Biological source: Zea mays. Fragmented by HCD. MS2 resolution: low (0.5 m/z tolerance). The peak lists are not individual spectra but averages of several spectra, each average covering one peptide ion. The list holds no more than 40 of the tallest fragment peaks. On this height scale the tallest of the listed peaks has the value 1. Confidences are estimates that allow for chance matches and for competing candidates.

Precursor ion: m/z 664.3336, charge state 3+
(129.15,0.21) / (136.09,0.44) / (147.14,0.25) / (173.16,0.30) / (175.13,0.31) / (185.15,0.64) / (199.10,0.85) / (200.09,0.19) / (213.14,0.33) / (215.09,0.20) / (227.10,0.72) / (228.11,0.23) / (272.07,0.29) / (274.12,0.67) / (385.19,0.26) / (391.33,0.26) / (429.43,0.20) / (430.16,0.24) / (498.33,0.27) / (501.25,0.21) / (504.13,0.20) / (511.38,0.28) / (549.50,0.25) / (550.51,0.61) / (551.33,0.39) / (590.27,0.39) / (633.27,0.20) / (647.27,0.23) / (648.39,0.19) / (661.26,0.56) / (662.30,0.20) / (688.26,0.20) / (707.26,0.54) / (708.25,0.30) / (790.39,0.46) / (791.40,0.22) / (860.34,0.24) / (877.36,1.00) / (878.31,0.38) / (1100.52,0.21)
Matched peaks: 175.13 is y1; 274.12 is y2; 590.27 is y5; 661.26 is y6; 790.39 is y7; 877.36 is y8; 227.10 is b2; 498.33 is b5; 860.34 is y8-NH3; 199.10 is a2; 662.30 is y6 iso1; 791.40 is y7 iso1; 878.31 is y8 iso1
First choice: ILTAVVQGM[Oxidation]NASEANSDVR (very likely)
Chemical formula: C81H139N25O31S
Monoisotopic mass: 1989.9790 Da
Share of listed intensity explained: 44%
Bonds covered: 8 of 18